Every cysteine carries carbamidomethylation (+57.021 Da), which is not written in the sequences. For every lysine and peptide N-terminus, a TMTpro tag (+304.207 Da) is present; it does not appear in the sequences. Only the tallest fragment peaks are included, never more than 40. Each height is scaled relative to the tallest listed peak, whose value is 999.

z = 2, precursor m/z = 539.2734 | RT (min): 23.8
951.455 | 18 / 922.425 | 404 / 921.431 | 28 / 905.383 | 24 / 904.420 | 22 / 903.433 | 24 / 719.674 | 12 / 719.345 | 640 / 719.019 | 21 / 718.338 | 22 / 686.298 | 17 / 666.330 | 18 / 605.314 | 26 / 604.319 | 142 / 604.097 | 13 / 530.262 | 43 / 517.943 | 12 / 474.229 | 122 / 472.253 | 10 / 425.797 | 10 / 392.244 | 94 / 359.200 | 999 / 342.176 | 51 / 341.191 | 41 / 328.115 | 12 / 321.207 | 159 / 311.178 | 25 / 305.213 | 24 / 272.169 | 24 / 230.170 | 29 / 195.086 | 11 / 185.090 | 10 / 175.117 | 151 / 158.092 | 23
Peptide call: SPDDPSR
ID confidence: 0.98
Mass error: -9.3 ppm | Matched intensity: 73% | Measured neutral mass: 1076.532 Da | Order taken from the database: P2-D3, P5-S6
Labelled peaks: 175.12 is y(1), 359.20 is y(3), 474.23 is y(4), 686.30 is y(6), 392.24 is b(1), 604.32 is b(3), 719.35 is b(4), 903.43 is b(6), 158.09 is y(1)-NH3, 341.19 is y(3)-H2O, 342.18 is y(3)-NH3, 530.26 is parent-H2O^2, 185.09 is int(PS), 305.21 is cleaved tag

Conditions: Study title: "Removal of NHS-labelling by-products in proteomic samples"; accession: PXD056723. Organisms in this study: Homo sapiens and Bos taurus. Sample conditions: strain: Expi293; material: cell line tryptic peptides; treatment: Tris quench. Proteins were digested with trypsin. Setup: Orbitrap Ascend, HCD.